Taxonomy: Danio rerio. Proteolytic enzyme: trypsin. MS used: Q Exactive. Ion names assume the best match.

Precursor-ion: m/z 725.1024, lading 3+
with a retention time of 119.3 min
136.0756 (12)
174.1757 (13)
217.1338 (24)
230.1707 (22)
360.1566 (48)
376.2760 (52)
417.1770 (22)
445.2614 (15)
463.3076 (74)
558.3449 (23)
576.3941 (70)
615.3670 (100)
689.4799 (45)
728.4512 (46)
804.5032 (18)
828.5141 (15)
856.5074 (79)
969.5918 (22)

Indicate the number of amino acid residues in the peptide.
It has 16 residues.

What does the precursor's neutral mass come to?
Computed: 2172.285 Da. Method: (m/z − 1.00728) × 3.

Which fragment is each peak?
y1 +K(+229.16): 376.2760
y2 +S: 463.3076
y3 +L: 576.3941
y4 +I: 689.4799
y5 +D: 804.5032
b2 +(+229.16)-NT: 445.2614
b3 +L: 558.3449
b4 +G: 615.3670
b5 +L: 728.4512
b6 +Q: 856.5074
b7 +L: 969.5918
a6: 828.5141
int(PFD): 360.1566
int(GPFD): 417.1770
cleaved tag: 230.1707

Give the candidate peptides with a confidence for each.
(+229.16)-NTLGLQLVGPFDILSK(+229.16)
Conf.: firm